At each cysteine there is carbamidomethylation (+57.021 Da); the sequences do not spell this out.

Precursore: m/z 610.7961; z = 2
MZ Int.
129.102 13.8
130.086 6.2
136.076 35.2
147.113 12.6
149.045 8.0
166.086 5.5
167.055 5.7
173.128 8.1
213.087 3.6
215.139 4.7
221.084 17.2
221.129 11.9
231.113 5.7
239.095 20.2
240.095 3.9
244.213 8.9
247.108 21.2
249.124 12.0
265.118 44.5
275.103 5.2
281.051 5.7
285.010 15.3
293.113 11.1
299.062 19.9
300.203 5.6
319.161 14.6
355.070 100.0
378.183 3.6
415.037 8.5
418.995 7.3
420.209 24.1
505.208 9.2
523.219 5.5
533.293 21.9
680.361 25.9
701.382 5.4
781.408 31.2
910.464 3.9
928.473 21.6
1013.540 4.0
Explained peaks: 147.113 (y1), 319.161 (y3), 420.209 (y4), 533.293 (y5), 680.361 (y6), 781.408 (y7), 928.473 (y8), 293.113 (b2), 129.102 (y1-H2O), 130.086 (y1-NH3), 910.464 (y8-H2O), 275.103 (b2-H2O), 523.219 (b4-H2O), 265.118 (a2), 215.139 (int LT), 221.129 (int FT-CO), 231.113 (int FT-H2O), 249.124 (int FT), 136.076 (imm. Y)
What it could be:
  EYFTFLTGDK, probability 99%
Mods: none
Intensity explained: 52%
From protein: PH domain containing protein (EHI_188950, C4M2W2)
Precursor neutral mass: 1219.578 Da
Order not fixed by the main ion series: E1-Y2, G8-D9

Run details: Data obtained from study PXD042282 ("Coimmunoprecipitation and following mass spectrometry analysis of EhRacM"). This one is from Entamoeba histolytica HM-1:IMSS. Protein digestion was performed with trypsin. The mass spectrometer was Orbitrap Fusion Lumos.